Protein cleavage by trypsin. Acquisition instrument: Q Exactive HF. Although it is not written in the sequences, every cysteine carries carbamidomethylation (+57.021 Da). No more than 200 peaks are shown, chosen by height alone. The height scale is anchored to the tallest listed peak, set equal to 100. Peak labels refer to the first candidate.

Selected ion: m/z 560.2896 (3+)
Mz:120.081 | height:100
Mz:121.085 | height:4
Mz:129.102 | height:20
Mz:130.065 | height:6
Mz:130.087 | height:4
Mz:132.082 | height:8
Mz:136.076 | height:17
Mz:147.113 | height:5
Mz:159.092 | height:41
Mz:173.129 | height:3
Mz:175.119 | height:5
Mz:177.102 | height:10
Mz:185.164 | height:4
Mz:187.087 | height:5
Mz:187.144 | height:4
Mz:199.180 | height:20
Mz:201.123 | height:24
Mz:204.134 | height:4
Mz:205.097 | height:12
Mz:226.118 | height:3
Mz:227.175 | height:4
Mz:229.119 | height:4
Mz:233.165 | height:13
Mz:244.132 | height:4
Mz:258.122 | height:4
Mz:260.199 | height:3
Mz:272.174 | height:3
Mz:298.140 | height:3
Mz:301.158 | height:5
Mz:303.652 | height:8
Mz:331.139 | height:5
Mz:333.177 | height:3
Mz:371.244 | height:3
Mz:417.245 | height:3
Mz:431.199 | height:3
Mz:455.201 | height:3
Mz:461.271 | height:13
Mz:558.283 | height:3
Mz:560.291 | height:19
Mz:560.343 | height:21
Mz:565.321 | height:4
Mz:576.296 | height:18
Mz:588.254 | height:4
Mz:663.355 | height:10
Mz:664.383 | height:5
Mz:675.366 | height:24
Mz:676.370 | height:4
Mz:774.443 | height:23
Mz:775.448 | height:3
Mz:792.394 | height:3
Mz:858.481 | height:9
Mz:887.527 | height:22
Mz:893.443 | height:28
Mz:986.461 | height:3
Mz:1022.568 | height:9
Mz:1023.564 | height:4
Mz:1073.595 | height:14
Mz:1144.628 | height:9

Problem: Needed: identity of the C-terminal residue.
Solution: Lysine, K.

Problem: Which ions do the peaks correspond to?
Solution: immonium F at 120.081; immonium F isotope at 121.085; y1-H2O at 129.102; y1-NH3 at 130.087; y1 at 147.113; immonium W at 159.092; a2 at 177.102; b2-H2O at 187.087; y2 at 204.134; b2 at 205.097; int(WA) at 258.122; b4-H2O at 331.139; y3 at 333.177; y4 at 461.271; y5-H2O at 558.283; parent+++ at 560.291; y5 at 576.296; b6-H2O at 588.254; y6 at 675.366; y6 isotope at 676.370; y7 at 774.443; y7 isotope at 775.448; y8 at 887.527; y9 at 1073.595; y10 at 1144.628

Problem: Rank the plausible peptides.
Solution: FGSGWAWLVVDKEGK [99%]

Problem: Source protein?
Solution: Superoxide dismutase [Mn/Fe] (sodA, P09738), residues 125 to 139.

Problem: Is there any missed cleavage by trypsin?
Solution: Cleavage was missed after K12, for a total of 1.

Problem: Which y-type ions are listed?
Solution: y1, y2, y3, y4, y5, y6, y7, y8, y9 and y10.

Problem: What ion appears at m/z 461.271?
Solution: The peak at m/z 461.271 belongs to y4, i.e. the last 4 residues (KEGK), charge 1+.